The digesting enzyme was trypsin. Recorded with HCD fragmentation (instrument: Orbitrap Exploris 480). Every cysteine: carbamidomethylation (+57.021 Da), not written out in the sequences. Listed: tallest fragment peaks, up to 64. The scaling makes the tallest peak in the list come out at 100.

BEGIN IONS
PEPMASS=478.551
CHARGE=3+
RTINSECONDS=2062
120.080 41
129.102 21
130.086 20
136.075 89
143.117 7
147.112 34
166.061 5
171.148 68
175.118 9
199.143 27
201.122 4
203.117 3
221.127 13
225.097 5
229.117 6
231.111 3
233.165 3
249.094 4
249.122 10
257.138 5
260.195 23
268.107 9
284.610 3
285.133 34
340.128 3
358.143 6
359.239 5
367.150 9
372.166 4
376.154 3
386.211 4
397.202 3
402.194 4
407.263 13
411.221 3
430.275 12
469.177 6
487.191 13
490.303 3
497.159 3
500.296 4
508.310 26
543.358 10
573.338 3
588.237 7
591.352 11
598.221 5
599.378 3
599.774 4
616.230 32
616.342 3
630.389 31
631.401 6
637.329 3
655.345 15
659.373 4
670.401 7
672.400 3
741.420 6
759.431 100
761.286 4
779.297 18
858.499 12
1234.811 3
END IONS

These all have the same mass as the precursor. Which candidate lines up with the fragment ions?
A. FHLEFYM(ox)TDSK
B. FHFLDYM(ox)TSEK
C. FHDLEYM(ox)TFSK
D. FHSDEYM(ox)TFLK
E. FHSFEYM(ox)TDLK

Chosen: D (FHSDEYM(ox)TFLK). Matched b and y ions by option: 2 for A, 2 for B, 2 for C, 10 for D and 4 for E.

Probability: 0.99
Explained peaks: y1 +K at 147.112, y2 +L at 260.195, y3 +F at 407.263, y4 +T at 508.310, y5 +M(ox) at 655.345, b2 +FH at 285.133, b3 +S at 372.166, b4 +D at 487.191, b5 +E at 616.230, b6 +Y at 779.297, y1-H2O at 129.102, y1-NH3 at 130.086, y4-H2O at 490.303, y5-H2O at 637.329, b4-H2O at 469.177, b5-H2O at 598.221, b6-H2O at 761.286, a2 at 257.138, a5 at 588.237, internal-TF-CO at 221.127, internal-HS at 225.097, internal-TF-H2O at 231.111, internal-TF at 249.122, imm F at 120.080, imm Y at 136.075